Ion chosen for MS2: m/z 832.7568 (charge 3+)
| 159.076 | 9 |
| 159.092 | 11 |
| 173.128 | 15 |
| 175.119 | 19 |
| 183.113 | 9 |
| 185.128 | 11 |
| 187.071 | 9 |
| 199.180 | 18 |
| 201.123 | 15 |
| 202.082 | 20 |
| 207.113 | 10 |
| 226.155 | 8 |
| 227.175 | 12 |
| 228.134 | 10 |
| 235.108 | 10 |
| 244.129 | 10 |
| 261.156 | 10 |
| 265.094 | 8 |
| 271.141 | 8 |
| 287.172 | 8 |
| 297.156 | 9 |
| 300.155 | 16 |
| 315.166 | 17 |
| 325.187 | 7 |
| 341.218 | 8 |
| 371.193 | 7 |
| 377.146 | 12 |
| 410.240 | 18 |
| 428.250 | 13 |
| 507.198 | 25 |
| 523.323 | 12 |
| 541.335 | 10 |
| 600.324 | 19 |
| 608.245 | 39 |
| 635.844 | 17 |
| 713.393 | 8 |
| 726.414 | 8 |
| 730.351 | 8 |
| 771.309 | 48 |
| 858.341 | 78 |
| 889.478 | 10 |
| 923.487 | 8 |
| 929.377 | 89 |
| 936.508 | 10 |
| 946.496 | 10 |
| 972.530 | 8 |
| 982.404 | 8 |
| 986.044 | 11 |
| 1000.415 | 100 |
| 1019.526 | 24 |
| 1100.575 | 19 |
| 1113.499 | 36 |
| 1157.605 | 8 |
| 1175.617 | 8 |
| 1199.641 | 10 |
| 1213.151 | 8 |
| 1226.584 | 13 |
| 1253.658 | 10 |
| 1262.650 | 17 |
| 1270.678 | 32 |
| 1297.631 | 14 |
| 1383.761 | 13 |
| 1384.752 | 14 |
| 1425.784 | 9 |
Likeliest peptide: LINSIGQYGPGVALIAASYTGC[+57.0215]DR (confidence 0.99)
Chemical formula: C109H174N30O35S
Calculated monoisotopic mass: 2495.2479 Da
Intensity explained: 72%
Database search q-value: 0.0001
Protein's organism: Drosophila melanogaster
Observed mass: 2495.249 Da
Order taken from the database: G6-Q7, P10-G11, G21-D23
Matched peaks:
mz,ion
175.119,y1
507.198,y4
608.245,y5
771.309,y6
858.341,y7
929.377,y8
1000.415,y9
1113.499,y10
1226.584,y11
1297.631,y12
227.175,b2
341.218,b3
428.250,b4
541.335,b5
726.414,b7
889.478,b8
946.496,b9
1100.575,b11
1199.641,b12
1270.678,b13
1383.761,b14
982.404,y9-H2O
410.240,b4-H2O
523.323,b5-H2O
1253.658,b13-NH3
199.180,a2
159.076,int. AS
173.128,int. SI-CO
183.113,int. SI-H2O
185.128,int. AL
201.123,int. SI
202.082,int. NS
228.134,int. IN
297.156,int. INS-H2O
315.166,int. INS
325.187,int. PGVA

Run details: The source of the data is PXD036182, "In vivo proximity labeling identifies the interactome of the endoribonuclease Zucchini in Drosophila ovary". In terms of species, the sample is from Drosophila melanogaster. Experimental condition: material: ovary; genotype: transgenic Zucchini-TurboID; treatment: bait: Zucchini-TurboID; extract: streptavidin-enriched biotinylated peptides. Peptides were produced with trypsin as the protease. Setup: Orbitrap Eclipse, HCD.